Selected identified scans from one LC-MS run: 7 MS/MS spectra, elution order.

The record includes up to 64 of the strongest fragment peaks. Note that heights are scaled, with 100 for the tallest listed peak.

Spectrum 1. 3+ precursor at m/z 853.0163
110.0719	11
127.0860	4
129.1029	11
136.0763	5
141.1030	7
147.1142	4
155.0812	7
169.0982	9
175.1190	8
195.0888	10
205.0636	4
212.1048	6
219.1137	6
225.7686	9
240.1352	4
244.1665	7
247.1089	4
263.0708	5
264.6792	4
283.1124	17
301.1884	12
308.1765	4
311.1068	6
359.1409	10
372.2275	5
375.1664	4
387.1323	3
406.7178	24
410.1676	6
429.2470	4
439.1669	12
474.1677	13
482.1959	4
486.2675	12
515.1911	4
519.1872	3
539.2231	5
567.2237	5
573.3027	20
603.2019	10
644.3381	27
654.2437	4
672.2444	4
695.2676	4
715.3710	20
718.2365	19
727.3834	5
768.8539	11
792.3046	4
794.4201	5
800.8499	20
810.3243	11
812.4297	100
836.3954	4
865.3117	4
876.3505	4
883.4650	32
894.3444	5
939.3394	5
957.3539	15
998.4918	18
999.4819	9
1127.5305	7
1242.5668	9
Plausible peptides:
* MYQGAGADMEGGMDDDTPAASGGAGPK (90%)
Calculated monoisotopic mass: 2556.0203 Da
Precursor error: +2.6 ppm
Peak assignments: {"y1-H2O+": 129.1029, "immonium Y": 136.0763, "y1+": 147.1142, "int PAA": 240.1352, "y2+": 244.1665, "y3+": 301.1884, "y4+": 372.2275, "y10++": 406.7178, "y5+": 429.2470, "y6+": 486.2675, "y7+": 573.3027, "y8+": 644.3381, "y9+": 715.3710, "y10-H2O+": 794.4201, "y10+": 812.4297}

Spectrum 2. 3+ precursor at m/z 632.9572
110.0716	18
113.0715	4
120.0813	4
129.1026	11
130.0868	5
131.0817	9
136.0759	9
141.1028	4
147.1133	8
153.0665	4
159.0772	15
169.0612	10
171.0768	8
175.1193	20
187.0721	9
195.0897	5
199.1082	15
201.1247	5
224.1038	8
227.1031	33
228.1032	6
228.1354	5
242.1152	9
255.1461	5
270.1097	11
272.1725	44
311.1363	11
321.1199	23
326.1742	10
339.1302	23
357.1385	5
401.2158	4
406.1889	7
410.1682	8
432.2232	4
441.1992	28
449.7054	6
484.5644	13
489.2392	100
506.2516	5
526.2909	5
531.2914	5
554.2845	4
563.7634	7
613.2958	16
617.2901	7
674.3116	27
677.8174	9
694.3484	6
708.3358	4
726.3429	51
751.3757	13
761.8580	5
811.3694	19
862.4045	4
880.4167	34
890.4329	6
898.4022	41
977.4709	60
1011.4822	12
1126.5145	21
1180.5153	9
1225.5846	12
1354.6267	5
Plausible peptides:
* EGTSAPEVDISHGSEEPR (99%)
Calculated monoisotopic mass: 1895.8497 Da
Precursor error: +0.0 ppm
Peak assignments: {"immonium H": 110.0716, "a2+": 159.0772, "b2-H2O+": 169.0612, "y1+": 175.1193, "b2+": 187.0721, "int HG": 195.0897, "int PE-CO": 199.1082, "int IS": 201.1247, "int PE": 227.1031, "y2-NH3+": 255.1461, "b3-H2O+": 270.1097, "y2+": 272.1725, "int PEV": 326.1742, "b4-H2O+": 357.1385, "y3+": 401.2158, "y7++": 406.1889, "int PEVD": 441.1992, "y8++": 449.7054, "y9++": 506.2516, "int PEVDI": 554.2845, "y10++": 563.7634, "y11++": 613.2958, "y5+": 617.2901, "y6+": 674.3116, "y12++": 677.8174, "y13++": 726.3429, "y14++": 761.8580, "y7+": 811.3694, "y8+": 898.4022, "y9+": 1011.4822, "y10+": 1126.5145, "y11+": 1225.5846, "y12+": 1354.6267}
Likely interfering peptide: SAMPEGYVQER (2+), giving y3+ 432.2232, y4+ 531.2914, y5+ 694.3484, y6+ 751.3757, y7+ 880.4167, y8+ 977.4709

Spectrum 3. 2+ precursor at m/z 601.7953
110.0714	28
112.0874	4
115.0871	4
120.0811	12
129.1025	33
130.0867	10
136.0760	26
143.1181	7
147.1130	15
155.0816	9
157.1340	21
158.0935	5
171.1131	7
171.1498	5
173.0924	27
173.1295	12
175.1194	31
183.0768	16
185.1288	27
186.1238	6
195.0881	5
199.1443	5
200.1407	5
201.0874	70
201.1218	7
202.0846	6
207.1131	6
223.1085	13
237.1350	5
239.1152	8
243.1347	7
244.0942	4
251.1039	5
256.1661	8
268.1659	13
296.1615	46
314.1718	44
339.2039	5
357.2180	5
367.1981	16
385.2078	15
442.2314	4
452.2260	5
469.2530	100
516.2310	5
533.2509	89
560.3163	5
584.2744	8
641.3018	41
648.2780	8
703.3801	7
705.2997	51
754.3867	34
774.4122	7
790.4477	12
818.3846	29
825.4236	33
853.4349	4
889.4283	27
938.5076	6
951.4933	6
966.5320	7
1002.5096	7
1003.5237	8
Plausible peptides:
* EALALGDPNM(+15.99)R (99%)
Calculated monoisotopic mass: 1201.5761 Da
Precursor error: -0.1 ppm
Peak assignments: {"immonium R-NH3": 112.0874, "int LG-CO": 143.1181, "int AL-CO": 157.1340, "y1-NH3+": 158.0935, "int LG": 171.1131, "a2+": 173.0924, "y1+": 175.1194, "b2-H2O+": 183.0768, "int AL": 185.1288, "b2+": 201.0874, "int ALA": 256.1661, "b3-H2O+": 296.1615, "b3+": 314.1718, "b4-H2O+": 367.1981, "b4+": 385.2078, "y4-CH4SO+": 469.2530, "y4+": 533.2509, "y6-CH4SO+": 641.3018, "y5+": 648.2780, "y6+": 705.2997, "y7-CH4SO+": 754.3867, "y7+": 818.3846, "y8-CH4SO+": 825.4236, "y8+": 889.4283, "y9-CH4SO+": 938.5076, "y9+": 1002.5096}

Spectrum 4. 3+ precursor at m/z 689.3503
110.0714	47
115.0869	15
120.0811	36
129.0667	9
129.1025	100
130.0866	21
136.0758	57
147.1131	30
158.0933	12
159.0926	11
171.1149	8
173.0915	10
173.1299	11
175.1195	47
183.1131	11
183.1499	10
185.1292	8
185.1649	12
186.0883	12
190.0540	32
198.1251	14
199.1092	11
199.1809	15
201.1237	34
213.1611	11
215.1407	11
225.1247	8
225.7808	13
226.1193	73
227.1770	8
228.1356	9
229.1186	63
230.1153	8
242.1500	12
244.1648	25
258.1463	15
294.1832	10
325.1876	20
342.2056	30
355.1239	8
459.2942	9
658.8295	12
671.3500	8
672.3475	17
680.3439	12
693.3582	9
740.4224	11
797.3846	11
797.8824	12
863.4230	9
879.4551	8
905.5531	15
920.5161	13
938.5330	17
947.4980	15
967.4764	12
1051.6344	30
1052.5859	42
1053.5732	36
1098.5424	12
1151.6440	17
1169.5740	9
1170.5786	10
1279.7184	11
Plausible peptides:
* IDLIQENAAMNQHEAIQK (90%)
Calculated monoisotopic mass: 2065.0262 Da
Precursor error: +1.4 ppm
Peak assignments: {"immonium H": 110.0714, "y1-H2O+": 129.1025, "y1-NH3+": 130.0866, "y1+": 147.1131, "a2+": 201.1237, "b2+": 229.1186, "y2-NH3+": 258.1463, "b3+": 342.2056, "y4+": 459.2942, "y14-H2O++": 797.3846, "y14-H2O++ iso1": 797.8824, "b8-H2O+": 879.4551, "y9+": 1098.5424, "y10+": 1169.5740, "y10+ iso1": 1170.5786}

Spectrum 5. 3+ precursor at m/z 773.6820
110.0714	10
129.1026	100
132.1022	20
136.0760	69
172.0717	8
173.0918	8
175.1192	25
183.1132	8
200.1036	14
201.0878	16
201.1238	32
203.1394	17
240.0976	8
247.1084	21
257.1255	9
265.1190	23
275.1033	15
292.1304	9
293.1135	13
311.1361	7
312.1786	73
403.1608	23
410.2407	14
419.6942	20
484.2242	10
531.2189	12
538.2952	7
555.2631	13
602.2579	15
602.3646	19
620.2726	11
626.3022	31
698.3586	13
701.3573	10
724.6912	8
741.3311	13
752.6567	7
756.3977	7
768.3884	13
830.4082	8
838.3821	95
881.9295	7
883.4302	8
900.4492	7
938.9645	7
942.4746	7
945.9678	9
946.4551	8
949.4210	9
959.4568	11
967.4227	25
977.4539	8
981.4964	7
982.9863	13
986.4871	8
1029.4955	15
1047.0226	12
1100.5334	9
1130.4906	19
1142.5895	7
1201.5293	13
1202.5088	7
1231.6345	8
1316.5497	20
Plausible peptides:
* EYQQALGNVDAYEPDAAGDHR (99%)
Calculated monoisotopic mass: 2318.0200 Da
Precursor error: +1.8 ppm
Peak assignments: {"immonium H": 110.0714, "immonium Y": 136.0760, "int GN": 172.0717, "y1+": 175.1192, "int QA": 200.1036, "int QQ": 257.1255, "a2+": 265.1190, "b2-H2O+": 275.1033, "int YQ": 292.1304, "b2+": 293.1135, "y2+": 312.1786, "b3-H2O+": 403.1608, "y8++": 419.6942, "y4+": 484.2242, "b4-H2O+": 531.2189, "y5+": 555.2631, "b5-H2O+": 602.2579, "b5+": 620.2726, "y6+": 626.3022, "y7+": 741.3311, "y8+": 838.3821, "y9-H2O+": 949.4210, "y9+": 967.4227, "y10+": 1130.4906, "y11+": 1201.5293, "y12+": 1316.5497}

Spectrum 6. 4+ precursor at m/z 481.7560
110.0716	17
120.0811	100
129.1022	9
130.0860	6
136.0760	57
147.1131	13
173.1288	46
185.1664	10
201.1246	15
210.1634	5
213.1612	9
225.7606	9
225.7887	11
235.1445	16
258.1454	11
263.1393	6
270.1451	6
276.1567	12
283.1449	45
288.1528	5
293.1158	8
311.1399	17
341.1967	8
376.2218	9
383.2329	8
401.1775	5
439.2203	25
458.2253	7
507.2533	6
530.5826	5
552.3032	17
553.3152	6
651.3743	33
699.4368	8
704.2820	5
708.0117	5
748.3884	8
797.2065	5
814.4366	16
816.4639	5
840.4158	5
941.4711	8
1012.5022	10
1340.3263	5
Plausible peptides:
* SLSLVNAGGIATSFQHHGK (90%)
Calculated monoisotopic mass: 1922.9963 Da
Precursor error: -0.7 ppm
Peak assignments: {"immonium H": 110.0716, "immonium F": 120.0811, "y1-H2O+": 129.1022, "y1-NH3+": 130.0860, "y1+": 147.1131, "a2+": 173.1288, "b2+": 201.1246, "b3-H2O+": 270.1451, "b3+": 288.1528, "y3+": 341.1967, "b4-H2O+": 383.2329, "y7+": 840.4158, "y8+": 941.4711, "y9+": 1012.5022}

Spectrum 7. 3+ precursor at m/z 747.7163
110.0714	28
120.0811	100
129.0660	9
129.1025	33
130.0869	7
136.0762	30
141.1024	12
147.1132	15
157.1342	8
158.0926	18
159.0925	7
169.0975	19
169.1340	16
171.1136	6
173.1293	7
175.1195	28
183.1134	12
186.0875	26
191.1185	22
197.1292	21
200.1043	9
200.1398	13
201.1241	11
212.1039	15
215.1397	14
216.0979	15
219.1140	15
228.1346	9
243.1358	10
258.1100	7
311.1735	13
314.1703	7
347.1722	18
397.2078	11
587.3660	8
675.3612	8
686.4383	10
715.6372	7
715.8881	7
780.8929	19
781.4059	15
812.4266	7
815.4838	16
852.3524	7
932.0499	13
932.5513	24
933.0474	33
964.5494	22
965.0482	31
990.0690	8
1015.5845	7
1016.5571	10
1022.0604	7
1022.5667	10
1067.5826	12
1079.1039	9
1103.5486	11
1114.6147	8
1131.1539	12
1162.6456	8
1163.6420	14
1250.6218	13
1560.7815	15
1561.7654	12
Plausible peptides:
* NAGEPVLPNVFSGFHGLAGMAR (90%)
Calculated monoisotopic mass: 2240.1161 Da
Precursor error: +4.9 ppm
Peak assignments: {"immonium H": 110.0714, "immonium F": 120.0811, "a2+": 158.0926, "y1+": 175.1195, "b2+": 186.0875, "int AGE": 258.1100, "int PNV": 311.1735, "y7+": 675.3612, "y15++": 780.8929, "y8+": 812.4266, "y11+": 1103.5486, "y12+": 1250.6218, "y15+": 1560.7815}

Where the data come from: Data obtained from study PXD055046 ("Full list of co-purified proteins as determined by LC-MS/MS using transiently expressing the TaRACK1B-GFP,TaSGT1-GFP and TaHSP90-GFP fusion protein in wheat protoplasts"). This one is from Triticum aestivum. GFP-tagged wheat proteins TaRACK1B, TaSGT1 and TaHSP90 were transiently expressed in wheat protoplasts and immunoprecipitated to identify their co-purifying interacting proteins by LC-MS/MS. Each run holds the pull-down of one bait protein. Sample conditions: material: protoplasts; genotype: transient expression of TaSGT1-GFP; treatment: bait TaSGT1-GFP; time: 16 h after transfection; extract: immunoprecipitation eluate. Enzymatic digestion was performed using trypsin. The fragments were produced by HCD.